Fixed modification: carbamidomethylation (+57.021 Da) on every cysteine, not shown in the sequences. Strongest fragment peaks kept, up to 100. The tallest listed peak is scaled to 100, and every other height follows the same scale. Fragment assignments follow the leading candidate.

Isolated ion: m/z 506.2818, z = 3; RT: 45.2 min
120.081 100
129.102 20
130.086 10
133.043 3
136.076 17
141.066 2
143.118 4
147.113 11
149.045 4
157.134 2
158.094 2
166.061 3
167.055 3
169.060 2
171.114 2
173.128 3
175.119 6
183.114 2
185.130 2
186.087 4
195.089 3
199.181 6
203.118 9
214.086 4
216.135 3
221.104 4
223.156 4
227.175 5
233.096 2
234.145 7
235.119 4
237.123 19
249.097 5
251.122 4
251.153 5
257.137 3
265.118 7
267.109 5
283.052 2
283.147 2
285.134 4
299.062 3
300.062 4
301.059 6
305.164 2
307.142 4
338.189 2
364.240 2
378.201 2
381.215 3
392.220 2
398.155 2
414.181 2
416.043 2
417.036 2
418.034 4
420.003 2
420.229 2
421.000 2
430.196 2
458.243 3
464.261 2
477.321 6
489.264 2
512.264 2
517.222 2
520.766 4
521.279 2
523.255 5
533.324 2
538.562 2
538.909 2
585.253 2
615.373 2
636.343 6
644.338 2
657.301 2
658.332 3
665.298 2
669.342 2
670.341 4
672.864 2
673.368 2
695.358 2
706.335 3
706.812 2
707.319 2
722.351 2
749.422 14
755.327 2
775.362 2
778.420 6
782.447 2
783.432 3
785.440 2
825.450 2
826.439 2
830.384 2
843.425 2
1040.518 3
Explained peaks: y(1) at 147.113 | y(2) at 307.142 | y(3) at 420.229 | y(7) at 830.384 | y(9) at 1040.518 | y(9)++ at 520.766 | b(2) at 251.153 | b(3) at 364.240 | b(4) at 477.321 | y(1)-H2O at 129.102 | y(1)-NH3 at 130.086 | a(2) at 223.156 | Imm-C(cam) at 133.043
Peptide call: HLILPLADHSICK [90%]
Molecular formula: C68H113N19O18S | Error: +0.3 ppm | Backbone bonds with an ion: 7 of 12 | Organism: Dicentrarchus labrax | Precursor neutral mass: 1515.824 Da
Probable co-eluting peptide: TYLIMGTSK [z=2] - y(2) at 234.145 | b(2) at 265.118 | b(3) at 378.201 | y(5) at 523.255 | y(6) at 636.343 | y(7) at 749.422

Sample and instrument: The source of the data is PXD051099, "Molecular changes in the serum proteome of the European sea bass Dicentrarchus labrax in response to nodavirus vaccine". Organism of origin: Dicentrarchus labrax. The peptides result from digestion with trypsin. Instrument used: Orbitrap Exploris 480.